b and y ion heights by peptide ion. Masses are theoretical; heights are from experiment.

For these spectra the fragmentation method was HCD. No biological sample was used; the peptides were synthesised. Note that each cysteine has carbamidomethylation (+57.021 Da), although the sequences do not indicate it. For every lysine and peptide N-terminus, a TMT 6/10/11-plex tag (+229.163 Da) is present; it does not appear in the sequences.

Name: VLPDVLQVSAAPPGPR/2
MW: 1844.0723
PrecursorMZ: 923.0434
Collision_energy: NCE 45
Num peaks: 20
175.119 110 y1
272.172 80 y2
329.239 999 b1
426.246 120 y4
442.323 290 b2
523.299 320 y5
594.336 80 y6
654.402 340 b4
665.373 40 y7
752.405 70 y8
753.471 170 b5
851.473 60 y9
866.555 70 b6
979.532 50 y10
994.613 40 b7
1092.616 40 y11
1191.684 130 y12
1306.711 20 y13
1403.764 80 y14
1516.848 30 y15

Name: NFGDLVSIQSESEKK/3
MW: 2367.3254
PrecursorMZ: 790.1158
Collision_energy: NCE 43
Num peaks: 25
344.213 579 b1
367.270 80 y2^2+
376.276 320 y1
431.792 20 y3^2+
475.308 80 y4^2+
491.282 140 b2
539.829 10 y5^2+
548.303 90 b3
583.345 20 y6^2+
647.374 30 y7^2+
663.330 999 b4
703.916 20 y8^2+
733.534 70 y2
747.432 30 y9^2+
776.414 330 b5
862.576 20 y3
875.482 140 b6
949.608 60 y4
962.514 110 b7
1075.599 10 b8
1078.651 20 y5
1165.683 50 y6
1203.657 10 b9
1293.741 20 y7
1493.858 10 y9

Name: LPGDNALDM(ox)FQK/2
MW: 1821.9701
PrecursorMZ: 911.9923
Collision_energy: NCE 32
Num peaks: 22
343.254 999 b1
376.276 200 y1
440.307 20 b2
497.328 20 b3
504.334 110 y2
549.297 20 y7^2+
612.355 320 b4
651.403 110 y3
726.398 40 b5
740.869 240 y11^2+
797.435 70 b6
798.438 140 y4
910.520 60 b7
913.465 60 y5
1025.547 230 b8
1026.549 80 y6
1097.586 20 y7
1211.629 90 y8
1319.650 40 b10
1383.678 40 y10
1447.709 20 b11
1480.730 250 y11

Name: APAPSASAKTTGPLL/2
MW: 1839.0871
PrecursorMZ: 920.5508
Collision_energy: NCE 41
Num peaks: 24
245.186 20 y2
301.207 999 b1
342.239 50 y3
398.260 200 b2
399.260 50 y4
469.297 270 b3
620.377 100 b9^2+
653.382 60 b5
670.901 70 b10^2+
686.406 10 y12^2+
721.424 50 b11^2+
721.924 20 y13^2+
724.419 40 b6
749.935 70 b12^2+
811.451 60 b7
855.004 20 b14^2+
882.488 40 b8
958.613 70 y7
1029.651 40 y8
1116.683 50 y9
1187.720 30 y10
1274.752 20 y11
1371.804 80 y12
1539.894 40 y14

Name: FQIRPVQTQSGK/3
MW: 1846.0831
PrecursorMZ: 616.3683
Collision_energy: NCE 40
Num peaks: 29
376.276 240 y1
377.239 386 b1
387.745 146 b4^2+
433.297 453 y2
436.271 27 b5^2+
485.805 40 b6^2+
505.297 999 b2
520.329 786 y3
537.311 40 y8^2+
549.835 80 b7^2+
600.359 80 b8^2+
615.362 40 y9^2+
618.381 360 b3
648.388 293 y4
664.388 80 b9^2+
671.904 53 y10^2+
707.904 53 b10^2+
735.933 107 y11^2+
749.435 400 y5
774.482 67 b4
877.494 173 y6
970.604 53 b6
976.562 53 y7
1073.615 360 y8
1098.662 53 b7
1199.710 27 b8
1229.716 27 y9
1327.768 40 b9
1471.822 27 b11